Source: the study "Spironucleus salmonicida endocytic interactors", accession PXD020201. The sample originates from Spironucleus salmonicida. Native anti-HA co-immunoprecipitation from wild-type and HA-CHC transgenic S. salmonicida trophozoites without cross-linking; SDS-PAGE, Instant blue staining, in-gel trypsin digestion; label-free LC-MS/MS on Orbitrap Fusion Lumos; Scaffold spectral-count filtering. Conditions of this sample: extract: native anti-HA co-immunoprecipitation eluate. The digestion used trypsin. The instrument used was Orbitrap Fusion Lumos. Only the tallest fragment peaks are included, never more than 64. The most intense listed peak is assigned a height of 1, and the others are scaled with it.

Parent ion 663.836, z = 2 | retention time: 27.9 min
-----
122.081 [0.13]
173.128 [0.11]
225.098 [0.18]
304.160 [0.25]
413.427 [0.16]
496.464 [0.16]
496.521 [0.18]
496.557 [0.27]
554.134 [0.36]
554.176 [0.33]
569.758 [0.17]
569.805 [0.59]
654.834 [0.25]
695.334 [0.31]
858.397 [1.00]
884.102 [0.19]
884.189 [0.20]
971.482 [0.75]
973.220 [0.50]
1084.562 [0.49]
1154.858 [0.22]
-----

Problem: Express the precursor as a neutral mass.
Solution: Evaluating 2 × (m/z − 1.00728) gives 1325.657 Da.

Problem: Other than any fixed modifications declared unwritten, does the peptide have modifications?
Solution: Negative.

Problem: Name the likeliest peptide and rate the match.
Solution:
- QNILYIYDER - 0.99

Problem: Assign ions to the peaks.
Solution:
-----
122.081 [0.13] unassigned
173.128 [0.11] unassigned
225.098 [0.18] b2-H2O
304.160 [0.25] y2
413.427 [0.16] unassigned
496.464 [0.16] unassigned
496.521 [0.18] unassigned
496.557 [0.27] unassigned
554.134 [0.36] unassigned
554.176 [0.33] unassigned
569.758 [0.17] unassigned
569.805 [0.59] unassigned
654.834 [0.25] precursor-H2O^2+
695.334 [0.31] y5
858.397 [1.00] y6
884.102 [0.19] unassigned
884.189 [0.20] unassigned
971.482 [0.75] y7
973.220 [0.50] unassigned
1084.562 [0.49] y8
1154.858 [0.22] unassigned
-----

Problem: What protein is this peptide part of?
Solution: Chromodomain helicase-DNA-binding protein (SS50377_16913, V6LG44), residues 1352 to 1361.

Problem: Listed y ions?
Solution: y2, y5, y6, y7 and y8.

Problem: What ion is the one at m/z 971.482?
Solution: Ion: y7. m/z: 971.482. Corresponds to the last 7 residues (LYIYDER), charge 1+.

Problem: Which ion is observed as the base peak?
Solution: For m/z 858.397, the assignment is y6: the last 6 residues (YIYDER), charge 1+.